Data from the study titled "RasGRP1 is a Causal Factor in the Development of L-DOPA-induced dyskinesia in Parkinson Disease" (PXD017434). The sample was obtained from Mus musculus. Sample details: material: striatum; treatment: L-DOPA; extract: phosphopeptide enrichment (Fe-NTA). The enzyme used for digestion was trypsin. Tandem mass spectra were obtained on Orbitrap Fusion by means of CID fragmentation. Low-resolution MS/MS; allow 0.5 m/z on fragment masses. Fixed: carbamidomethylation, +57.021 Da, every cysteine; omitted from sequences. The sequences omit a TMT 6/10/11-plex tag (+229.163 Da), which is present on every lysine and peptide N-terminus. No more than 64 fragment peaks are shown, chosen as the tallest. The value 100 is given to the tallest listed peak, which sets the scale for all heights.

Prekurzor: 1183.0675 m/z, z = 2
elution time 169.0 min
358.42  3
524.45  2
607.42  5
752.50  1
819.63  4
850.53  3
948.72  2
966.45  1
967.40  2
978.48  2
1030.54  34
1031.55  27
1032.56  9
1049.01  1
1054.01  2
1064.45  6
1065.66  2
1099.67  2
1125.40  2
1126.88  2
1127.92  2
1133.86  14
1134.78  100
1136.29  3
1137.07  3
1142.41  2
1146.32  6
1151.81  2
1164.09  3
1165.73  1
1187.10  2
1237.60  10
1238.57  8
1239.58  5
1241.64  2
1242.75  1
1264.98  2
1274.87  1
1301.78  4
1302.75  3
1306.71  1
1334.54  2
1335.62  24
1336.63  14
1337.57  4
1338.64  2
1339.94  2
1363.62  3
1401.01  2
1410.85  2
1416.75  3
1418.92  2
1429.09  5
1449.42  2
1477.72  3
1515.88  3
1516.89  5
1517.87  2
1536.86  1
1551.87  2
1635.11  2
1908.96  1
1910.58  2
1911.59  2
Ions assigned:
607.42	y5
819.63	y7
1030.54	y9
1301.78	y12
1416.75	y13
1515.88	y14
358.42	b1
850.53	b5
1064.45	b7
1335.62	b10
524.45	b3-H3PO4
752.50	b5-H3PO4
966.45	b7-H3PO4
1065.66	b8-H3PO4
1237.60	b10-H3PO4
1133.86	p-H3PO4++
1031.55	y9 iso1
1238.57	b10-H3PO4 iso1
1302.75	y12 iso1
1336.63	b10 iso1
Rank 1: QPS(ph)LDVDVGDPNPDVVSFR
ID confidence: 99%
Formula: C97[13C]4H159N25[15N]O37P; Error: +0.1 ppm; Matched intensity: 45%; Backbone bonds with an ion: 7 of 18; Taxon: Mus musculus; Neutral mass: 2364.120 Da; Residues whose order the peaks leave open: P2-D5, V8-D10, P11-N12, P13-D14, V15-R19